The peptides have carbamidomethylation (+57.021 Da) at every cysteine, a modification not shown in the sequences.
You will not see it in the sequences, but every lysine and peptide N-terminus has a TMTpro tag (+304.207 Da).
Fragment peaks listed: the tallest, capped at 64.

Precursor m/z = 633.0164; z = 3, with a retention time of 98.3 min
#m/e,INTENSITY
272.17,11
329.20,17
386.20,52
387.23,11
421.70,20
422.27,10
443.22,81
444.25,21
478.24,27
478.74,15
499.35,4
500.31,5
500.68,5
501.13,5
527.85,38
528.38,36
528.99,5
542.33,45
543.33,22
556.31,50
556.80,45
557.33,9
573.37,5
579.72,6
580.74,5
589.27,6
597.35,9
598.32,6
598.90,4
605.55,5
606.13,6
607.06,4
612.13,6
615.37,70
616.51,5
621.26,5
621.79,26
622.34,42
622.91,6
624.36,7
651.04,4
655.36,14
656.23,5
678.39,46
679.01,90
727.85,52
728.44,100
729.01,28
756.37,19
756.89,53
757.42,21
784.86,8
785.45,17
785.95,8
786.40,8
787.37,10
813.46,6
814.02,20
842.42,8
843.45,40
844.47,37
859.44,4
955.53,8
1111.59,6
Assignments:
- 272.17: y2
- 329.20: y3
- 386.20: y4
- 443.22: y5
- 542.33: y6
- 655.36: y7
- 843.45: y9
- 422.27: y9^2+
- 528.38: y11^2+
- 624.36: b3
- 842.42: b5
- 955.53: b6
- 478.24: b6^2+
- 1111.59: b8
- 556.31: b8^2+
- 621.79: b9^2+
- 678.39: b10^2+
- 727.85: b11^2+
- 756.89: b12^2+
- 784.86: b13^2+
- 813.46: b14^2+
- 387.23: y4 13C
- 444.25: y5 13C
- 543.33: y6 13C
- 656.23: y7 13C
Proposed peptide: VYGAM(ox)LVGMLVGGGPR
Assignment confidence: 0.99
Other candidates: n/a
Error: -0.6 ppm; Intensity explained: 48%; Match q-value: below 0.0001; From protein: Streptogrisin-C (Serine protease C) (SGPC) (KY5_0717, A0A291Q2M1); Position in protein: 220-235

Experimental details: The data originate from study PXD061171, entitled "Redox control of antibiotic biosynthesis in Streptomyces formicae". organism=Streptomyces formicae. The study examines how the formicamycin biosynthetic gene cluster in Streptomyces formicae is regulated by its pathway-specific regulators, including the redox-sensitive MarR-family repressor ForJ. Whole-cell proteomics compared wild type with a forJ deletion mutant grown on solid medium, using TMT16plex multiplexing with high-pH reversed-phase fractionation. The sample: material: whole-cell biomass; medium: SFM agar; time: 5 days growth. Proteolysis: trypsin. For these measurements the instrument was Orbitrap Eclipse and fragmentation was done by CID. Fragment m/z values are accurate only to about 0.5.